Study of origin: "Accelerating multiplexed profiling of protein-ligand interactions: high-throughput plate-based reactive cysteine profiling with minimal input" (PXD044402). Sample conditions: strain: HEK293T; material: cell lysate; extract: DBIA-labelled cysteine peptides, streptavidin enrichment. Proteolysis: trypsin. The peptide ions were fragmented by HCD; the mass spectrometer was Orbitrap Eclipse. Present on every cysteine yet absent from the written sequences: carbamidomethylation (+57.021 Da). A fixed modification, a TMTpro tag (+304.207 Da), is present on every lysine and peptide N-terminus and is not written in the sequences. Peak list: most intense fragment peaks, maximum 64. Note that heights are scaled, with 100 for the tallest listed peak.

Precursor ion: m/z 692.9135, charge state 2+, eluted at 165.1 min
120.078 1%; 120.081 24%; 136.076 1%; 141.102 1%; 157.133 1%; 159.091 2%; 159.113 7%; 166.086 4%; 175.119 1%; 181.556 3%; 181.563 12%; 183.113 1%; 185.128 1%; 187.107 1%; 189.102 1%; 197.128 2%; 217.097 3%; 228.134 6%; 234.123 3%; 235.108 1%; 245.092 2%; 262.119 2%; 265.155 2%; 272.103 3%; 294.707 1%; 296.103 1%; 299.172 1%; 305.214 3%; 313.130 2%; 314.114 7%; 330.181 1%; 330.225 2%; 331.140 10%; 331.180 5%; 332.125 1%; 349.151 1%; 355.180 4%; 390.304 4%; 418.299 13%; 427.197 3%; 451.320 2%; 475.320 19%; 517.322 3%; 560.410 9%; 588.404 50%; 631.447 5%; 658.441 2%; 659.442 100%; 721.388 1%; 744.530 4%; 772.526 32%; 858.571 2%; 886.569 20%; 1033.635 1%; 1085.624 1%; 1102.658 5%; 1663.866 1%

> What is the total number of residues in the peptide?
Length: 10 residues.

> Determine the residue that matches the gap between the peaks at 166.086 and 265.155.
The gap amounts to 99.069; the matching residue is valine (V) at residue mass 99.068.

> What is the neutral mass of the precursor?
Result 1383.812 Da; calc: (m/z − 1.00728) × 2.

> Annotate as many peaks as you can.
imm(F): 120.08
int(LA-CO): 157.13
int(SV-CO): 159.11
y1: 166.09
int(LA): 185.13
int(SV): 187.11
int(FS-H2O): 217.10
int(LN): 228.13
int(NF-CO): 234.12
int(FS): 235.11
int(NF): 262.12
y2: 265.16
int(ALN): 299.17
cleaved tag: 305.21
int(NFS-H2O): 331.14
int(NFS): 349.15
a1: 390.30
b1: 418.30
b2: 475.32
a3: 560.41
b3: 588.40
a4: 631.45
b4: 659.44
a5: 744.53
b5: 772.53
a6: 858.57
b6: 886.57
b7: 1033.64
b8-H2O: 1102.66

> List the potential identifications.
LGLALNFSVF, 0.99

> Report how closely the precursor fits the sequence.
That is an error of +2.7 ppm, since the calculated m/z is 692.9116.

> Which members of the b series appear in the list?
b1, b2, b3, b4, b5, b6 and b7.

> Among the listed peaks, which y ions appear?
y1 and y2.